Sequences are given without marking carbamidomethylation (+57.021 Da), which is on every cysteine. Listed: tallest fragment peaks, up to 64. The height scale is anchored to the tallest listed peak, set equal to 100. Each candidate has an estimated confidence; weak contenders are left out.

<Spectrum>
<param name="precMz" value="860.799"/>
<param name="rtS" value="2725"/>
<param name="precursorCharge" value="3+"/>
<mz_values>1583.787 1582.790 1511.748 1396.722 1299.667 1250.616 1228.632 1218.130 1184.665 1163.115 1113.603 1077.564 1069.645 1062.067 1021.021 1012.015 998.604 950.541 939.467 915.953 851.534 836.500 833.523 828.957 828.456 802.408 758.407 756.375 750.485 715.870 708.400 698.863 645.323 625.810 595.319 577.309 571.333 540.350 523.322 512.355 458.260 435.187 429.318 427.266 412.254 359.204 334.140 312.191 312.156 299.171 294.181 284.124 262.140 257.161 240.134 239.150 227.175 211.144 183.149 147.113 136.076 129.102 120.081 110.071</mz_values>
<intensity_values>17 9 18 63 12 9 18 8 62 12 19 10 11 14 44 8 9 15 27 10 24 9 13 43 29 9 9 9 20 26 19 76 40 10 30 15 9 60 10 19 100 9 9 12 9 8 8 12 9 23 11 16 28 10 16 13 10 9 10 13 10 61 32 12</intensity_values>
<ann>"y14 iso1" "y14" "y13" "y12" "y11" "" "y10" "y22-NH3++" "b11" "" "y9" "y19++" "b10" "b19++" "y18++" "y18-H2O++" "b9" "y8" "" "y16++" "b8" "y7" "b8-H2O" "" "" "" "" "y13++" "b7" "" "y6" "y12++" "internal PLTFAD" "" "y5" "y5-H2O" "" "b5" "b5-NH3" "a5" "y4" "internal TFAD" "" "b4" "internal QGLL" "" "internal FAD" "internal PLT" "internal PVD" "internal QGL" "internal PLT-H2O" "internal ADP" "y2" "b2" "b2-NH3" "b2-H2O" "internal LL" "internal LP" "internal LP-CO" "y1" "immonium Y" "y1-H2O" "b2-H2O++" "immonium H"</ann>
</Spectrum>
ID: KQGLLPLTFADPADYNKIHPVDK (confident, 99%)
Modifications: none; Chemical formula: C119H186N30O34; Theoretical neutral mass: 2579.3748 Da; Intensity explained: 85%; Bonds covered: 18 of 22; Observed mass: 2579.375 Da; Residues the ladder does not order: K1-Q2, G3-L4, P6-L7, P20-V21

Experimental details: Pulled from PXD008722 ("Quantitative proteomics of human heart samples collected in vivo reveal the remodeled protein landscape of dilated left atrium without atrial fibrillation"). Origin (species): Homo sapiens. Conditions of this sample: material: right atrium biopsy; clinical group: mitral valve regurgitation; fraction: 5. The protein sample was treated with trypsin for digestion. Spectra from Q Exactive, fragmentation method HCD.